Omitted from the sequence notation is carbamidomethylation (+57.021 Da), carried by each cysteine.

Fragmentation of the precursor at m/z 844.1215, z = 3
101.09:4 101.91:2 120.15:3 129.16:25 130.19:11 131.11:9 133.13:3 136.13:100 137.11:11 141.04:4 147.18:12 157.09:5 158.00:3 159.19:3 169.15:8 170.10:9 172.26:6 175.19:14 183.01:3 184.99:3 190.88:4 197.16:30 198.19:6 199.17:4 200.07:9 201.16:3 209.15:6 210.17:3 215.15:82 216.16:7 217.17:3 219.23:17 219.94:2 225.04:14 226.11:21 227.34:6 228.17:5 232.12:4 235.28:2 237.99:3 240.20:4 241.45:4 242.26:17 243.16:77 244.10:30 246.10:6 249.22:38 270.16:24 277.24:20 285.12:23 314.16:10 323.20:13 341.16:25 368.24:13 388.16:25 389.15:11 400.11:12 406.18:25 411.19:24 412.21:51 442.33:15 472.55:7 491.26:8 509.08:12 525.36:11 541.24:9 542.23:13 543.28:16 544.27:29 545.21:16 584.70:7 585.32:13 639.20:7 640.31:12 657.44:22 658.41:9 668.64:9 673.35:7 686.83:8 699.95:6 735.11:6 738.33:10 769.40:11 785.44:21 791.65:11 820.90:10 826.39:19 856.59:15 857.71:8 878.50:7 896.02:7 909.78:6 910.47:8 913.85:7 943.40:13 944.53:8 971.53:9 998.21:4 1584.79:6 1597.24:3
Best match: ELYLADNKLNGLQDSAQLGNLLK
Chance of being right: 0.99
Mass error: -0.5 ppm
Matched intensity: 37%
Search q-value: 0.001
Measured neutral mass: 2529.343 Da
Order taken from the database: E1-L2, L4-L12, Q13-A16, G19-L22
What each peak is: y1-H2O = 129.16, imm. Y = 136.13, y1 = 147.18, a2 = 215.15, b2-H2O = 225.04, y2-H2O = 242.26, b2 = 243.16, b3-H2O = 388.16, b3 = 406.18, a4 = 491.26, y5 = 544.27, y6-NH3 = 640.31, y6 = 657.44, y6 M+1 = 658.41, b12²⁺ = 673.35, y7 = 785.44, y8 or y16²⁺ = 856.59

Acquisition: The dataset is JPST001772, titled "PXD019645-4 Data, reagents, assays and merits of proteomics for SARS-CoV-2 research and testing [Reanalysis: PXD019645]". Proteolytic enzyme: trypsin. Data were collected on Orbitrap Fusion Lumos. Expect fragment mass errors of up to 0.5 m/z.